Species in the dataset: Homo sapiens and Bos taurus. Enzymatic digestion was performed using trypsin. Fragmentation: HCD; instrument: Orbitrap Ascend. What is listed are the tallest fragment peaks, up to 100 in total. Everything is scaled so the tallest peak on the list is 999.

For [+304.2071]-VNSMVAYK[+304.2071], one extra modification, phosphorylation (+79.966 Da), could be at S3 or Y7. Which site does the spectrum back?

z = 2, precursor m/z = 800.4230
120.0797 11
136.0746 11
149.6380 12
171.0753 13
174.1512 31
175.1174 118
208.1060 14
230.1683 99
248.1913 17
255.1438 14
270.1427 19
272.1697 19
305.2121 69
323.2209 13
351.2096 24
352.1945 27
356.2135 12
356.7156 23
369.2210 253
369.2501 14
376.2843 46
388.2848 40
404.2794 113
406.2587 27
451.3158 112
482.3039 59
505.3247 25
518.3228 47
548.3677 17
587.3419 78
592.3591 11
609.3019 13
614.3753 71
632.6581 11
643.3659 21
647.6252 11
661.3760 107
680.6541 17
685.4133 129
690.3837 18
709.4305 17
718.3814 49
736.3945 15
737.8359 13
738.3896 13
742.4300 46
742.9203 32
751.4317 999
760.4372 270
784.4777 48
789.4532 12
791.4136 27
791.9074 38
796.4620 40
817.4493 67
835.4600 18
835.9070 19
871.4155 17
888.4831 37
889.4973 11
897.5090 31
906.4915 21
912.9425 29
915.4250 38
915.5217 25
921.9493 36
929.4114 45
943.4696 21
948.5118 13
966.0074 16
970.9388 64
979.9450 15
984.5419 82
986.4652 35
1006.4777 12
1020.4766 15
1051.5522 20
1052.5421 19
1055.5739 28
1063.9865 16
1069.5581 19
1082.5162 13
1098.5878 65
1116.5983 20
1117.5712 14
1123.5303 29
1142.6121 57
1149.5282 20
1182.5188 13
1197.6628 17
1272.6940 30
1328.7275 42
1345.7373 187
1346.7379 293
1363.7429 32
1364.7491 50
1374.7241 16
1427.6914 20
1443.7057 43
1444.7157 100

The answer is S3, corresponding to [+304.2071]-VNS[+79.9663]MVAYK[+304.2071]. y_2 at 614.3753, y_3 at 685.4133 and y_4 at 784.4777: consistent with S3, not with Y7.

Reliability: 99%
Explained peaks:
136.0746 → Imm-Y
305.2121 → intact tag
376.2843 → a_1
404.2794 → b_1
451.3158 → y_1
518.3228 → b_2
587.3419 → b_3-H3PO4
614.3753 → y_2
685.4133 → y_3
718.3814 → b_4-H3PO4
751.4317 → parent-H3PO4(2+)
784.4777 → y_4
791.4136 → parent-H2O(2+)
791.9074 → parent-NH3(2+)
817.4493 → b_5-H3PO4
888.4831 → b_6-H3PO4
915.4250 → b_5
915.5217 → y_5
984.5419 → y_6-H3PO4
986.4652 → b_6
1051.5522 → b_7-H3PO4
1082.5162 → y_6
1098.5878 → y_7-H3PO4
1149.5282 → b_7